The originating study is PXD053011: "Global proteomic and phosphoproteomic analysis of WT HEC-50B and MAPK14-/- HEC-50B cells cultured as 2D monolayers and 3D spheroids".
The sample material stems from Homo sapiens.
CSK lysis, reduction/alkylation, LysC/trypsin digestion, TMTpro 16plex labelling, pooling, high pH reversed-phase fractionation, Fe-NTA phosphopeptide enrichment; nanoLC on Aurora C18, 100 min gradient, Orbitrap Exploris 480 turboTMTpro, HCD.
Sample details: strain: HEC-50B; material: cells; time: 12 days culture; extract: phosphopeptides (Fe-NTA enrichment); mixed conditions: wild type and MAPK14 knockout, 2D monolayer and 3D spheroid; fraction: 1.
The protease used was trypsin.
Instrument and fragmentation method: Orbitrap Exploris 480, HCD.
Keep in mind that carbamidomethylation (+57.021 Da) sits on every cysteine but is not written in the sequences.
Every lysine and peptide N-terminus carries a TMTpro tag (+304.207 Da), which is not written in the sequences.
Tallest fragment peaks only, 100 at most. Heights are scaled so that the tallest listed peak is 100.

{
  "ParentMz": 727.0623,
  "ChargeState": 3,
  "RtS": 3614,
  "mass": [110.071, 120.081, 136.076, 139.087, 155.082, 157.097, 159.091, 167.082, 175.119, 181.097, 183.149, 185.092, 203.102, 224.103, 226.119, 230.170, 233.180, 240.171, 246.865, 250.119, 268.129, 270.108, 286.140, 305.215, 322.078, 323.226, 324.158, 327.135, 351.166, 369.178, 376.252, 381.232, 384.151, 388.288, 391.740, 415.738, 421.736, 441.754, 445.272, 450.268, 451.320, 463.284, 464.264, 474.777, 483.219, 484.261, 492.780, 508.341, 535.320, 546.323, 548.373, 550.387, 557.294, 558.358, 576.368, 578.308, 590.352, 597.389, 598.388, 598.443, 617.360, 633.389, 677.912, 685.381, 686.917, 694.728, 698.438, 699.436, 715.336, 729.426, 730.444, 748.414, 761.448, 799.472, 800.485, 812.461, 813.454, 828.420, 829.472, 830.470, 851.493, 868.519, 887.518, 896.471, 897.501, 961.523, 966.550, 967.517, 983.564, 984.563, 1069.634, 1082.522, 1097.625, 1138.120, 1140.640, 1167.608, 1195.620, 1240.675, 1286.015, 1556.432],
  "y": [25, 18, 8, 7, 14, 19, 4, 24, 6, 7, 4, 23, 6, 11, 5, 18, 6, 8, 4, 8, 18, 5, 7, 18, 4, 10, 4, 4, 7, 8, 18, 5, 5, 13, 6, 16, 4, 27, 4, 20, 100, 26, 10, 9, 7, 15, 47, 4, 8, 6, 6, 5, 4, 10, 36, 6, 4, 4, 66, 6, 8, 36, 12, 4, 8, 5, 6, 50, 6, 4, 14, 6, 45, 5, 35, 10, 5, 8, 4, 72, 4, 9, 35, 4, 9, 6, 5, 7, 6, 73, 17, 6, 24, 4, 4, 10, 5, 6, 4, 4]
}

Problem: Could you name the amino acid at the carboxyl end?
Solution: Lysine (K).

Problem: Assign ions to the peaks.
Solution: {"y1 +K": 451.320, "y2 +F": 598.388, "y3 +T": 699.436, "y4 +T": 800.485, "y5 +S": 887.518, "y6 +P": 984.563, "b1 +A": 376.252, "b2 +S": 463.284, "b3 +I": 576.368, "b4 +G": 633.389, "b5 +Q": 761.448, "b8 +S(+79.97)PG": 1082.522, "y4-H2O++": 391.740, "y6-H2O": 966.550, "y9-H2O++": 617.360, "b2-H2O": 445.272, "b3-H2O": 558.358, "b6-H3PO4": 830.470, "b9-H3PO4": 1097.625, "a3": 548.373, "internal PG": 155.082, "internal PS-CO": 157.097, "internal PS-H2O": 167.082, "internal PS": 185.092, "internal TT": 203.102, "internal PST-H2O": 268.129, "internal PST": 286.140, "internal S(+79.97)PG": 322.078, "imm F": 120.081, "intact tag": 305.215}

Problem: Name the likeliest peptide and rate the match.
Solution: ASIGQS(+79.97)PGLPSTTFK 99%

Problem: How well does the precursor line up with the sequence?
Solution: From the calculated m/z, 727.0600, an error of +3.1 ppm follows.

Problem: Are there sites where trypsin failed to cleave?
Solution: Missed cleavages: none.

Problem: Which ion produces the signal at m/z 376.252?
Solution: Peak m/z 376.252 -> b1: the first residue (A), charge 1+.

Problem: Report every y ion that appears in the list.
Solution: y1, y2, y3, y4, y5 and y6.